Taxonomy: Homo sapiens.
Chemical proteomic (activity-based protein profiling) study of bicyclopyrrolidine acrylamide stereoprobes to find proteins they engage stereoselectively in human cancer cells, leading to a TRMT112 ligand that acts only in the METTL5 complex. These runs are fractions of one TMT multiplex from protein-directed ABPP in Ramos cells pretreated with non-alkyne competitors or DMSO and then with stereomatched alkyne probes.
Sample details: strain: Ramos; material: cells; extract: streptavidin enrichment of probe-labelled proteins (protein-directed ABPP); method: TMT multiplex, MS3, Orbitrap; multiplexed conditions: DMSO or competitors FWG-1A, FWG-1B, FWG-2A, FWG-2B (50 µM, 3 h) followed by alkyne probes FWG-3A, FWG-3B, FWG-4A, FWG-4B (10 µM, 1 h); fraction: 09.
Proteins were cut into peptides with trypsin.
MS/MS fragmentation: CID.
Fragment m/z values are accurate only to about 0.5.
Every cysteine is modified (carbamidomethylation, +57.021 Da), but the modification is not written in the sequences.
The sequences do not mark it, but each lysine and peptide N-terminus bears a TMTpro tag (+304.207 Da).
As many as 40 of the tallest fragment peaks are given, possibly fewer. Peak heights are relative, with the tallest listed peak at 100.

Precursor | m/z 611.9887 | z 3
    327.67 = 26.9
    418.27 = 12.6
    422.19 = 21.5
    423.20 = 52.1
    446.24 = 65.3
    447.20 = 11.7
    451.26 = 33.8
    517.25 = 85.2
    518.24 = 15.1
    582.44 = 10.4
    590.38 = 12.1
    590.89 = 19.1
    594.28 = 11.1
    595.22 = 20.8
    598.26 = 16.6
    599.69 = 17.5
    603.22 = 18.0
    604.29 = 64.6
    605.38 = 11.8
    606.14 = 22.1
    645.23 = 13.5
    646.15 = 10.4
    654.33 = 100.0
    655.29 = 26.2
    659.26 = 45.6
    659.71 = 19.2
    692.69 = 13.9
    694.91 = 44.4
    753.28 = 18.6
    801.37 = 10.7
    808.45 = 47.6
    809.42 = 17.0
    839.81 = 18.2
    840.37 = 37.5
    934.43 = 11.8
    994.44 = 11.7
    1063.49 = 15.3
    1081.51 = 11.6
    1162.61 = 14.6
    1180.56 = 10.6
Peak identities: 446.24 = y4 | 517.25 = y5 +A | 654.33 = y6 +H | 327.67 = y6++ | 753.28 = y7 +V | 840.37 = y8 +S | 418.27 = b1 +I | 604.29 = b3 +AD | 808.45 = b5 +FG | 994.44 = b6 +W | 1081.51 = b7 +S | 1180.56 = b8 +V | 590.89 = b8++ | 659.26 = b9++ +H | 694.91 = b10++ +A | 1063.49 = b7-H2O | 1162.61 = b8-H2O | 606.14 = precursor-H2O+++ | 447.20 = y4 isotope | 518.24 = y5 isotope | 605.38 = b3 isotope | 655.29 = y6 isotope | 809.42 = b5 isotope
ID: IADFGWSVHAPSSR
Chance of being right: 99%
Molecular formula: C77[13C]7H125N21[15N]2O23 | Theoretical neutral mass: 1832.9494 Da | Share of listed intensity explained: 70% | Bond coverage: 8 of 13 | Source protein: Aurora kinase A (AURKA, O14965) | Species: Homo sapiens